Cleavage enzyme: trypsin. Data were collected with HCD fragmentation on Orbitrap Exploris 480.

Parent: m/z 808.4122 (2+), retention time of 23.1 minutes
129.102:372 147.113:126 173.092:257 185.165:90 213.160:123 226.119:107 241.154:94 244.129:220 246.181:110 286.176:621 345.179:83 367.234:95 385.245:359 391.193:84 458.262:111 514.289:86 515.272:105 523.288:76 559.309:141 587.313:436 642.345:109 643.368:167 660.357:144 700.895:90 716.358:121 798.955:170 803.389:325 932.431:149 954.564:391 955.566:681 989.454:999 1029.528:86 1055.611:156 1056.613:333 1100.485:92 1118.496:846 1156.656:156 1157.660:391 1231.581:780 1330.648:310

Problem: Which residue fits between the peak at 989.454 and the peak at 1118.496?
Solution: The spacing of 129.042 matches glutamate (E), whose residue mass is 129.043.

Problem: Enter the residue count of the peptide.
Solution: A total of 15 residues.

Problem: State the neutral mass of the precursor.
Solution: In daltons, 1614.810, from (m/z − 1.00728) × 2.

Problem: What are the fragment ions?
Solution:
y3 391.193
y5 587.313
y6 716.358
y7 803.389
y8 932.431
y9 989.454
y10 1118.496
y11 1231.581
y12 1330.648
b2 173.092
b3 286.176
b4 385.245
y10-H2O 1100.485
b4-H2O 367.234
internal IV-CO 185.165
internal IV 213.160

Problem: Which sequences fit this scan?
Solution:
#1 TAIVLEGESEPVSER | 99%
Likely interfering peptide: LTDKTTPAEALQVVK/2 at m/z 807.46, with y1 147.113, y2 246.181, b4 458.262, b5 559.309, b6 660.357, y9 954.564, y10 1055.611, y11 1156.656